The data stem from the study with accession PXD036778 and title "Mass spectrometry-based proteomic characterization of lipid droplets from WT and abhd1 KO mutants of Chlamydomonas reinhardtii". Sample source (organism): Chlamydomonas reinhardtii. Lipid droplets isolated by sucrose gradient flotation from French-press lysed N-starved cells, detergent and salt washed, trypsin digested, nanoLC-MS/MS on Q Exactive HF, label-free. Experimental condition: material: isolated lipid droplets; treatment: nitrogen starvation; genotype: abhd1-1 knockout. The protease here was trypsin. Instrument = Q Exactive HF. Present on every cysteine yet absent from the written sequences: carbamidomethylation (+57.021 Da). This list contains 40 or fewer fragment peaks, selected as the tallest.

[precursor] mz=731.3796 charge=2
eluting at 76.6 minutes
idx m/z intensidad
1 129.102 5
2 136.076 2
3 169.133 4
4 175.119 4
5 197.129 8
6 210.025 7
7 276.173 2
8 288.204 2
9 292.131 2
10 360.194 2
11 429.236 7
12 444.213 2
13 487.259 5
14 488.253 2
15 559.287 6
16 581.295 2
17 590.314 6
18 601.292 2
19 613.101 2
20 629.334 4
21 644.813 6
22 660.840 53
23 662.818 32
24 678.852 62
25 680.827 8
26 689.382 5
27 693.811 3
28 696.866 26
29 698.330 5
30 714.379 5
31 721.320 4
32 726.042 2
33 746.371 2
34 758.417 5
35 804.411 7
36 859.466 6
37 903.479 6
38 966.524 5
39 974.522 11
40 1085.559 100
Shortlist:
* [Delta:H(2)C(2)]-VAYQAVDVTDVQK (0.90)
Cleavages seen: 7 of 12; Protein match: 3-dehydrosphinganine reductase (CHLRE_17g702750v5, A0A2K3CP34); Protein's organism: Chlamydomonas reinhardtii; Observed mass: 1460.745 Da
Marked peaks:
129.102: y1-H2O
136.076: imm(Y)
169.133: a2
197.129: b2
360.194: b3
488.253: b4
559.287: b5
590.314: y5
689.382: y6
804.411: y7
903.479: y8
974.522: y9
1085.559: y10-NH3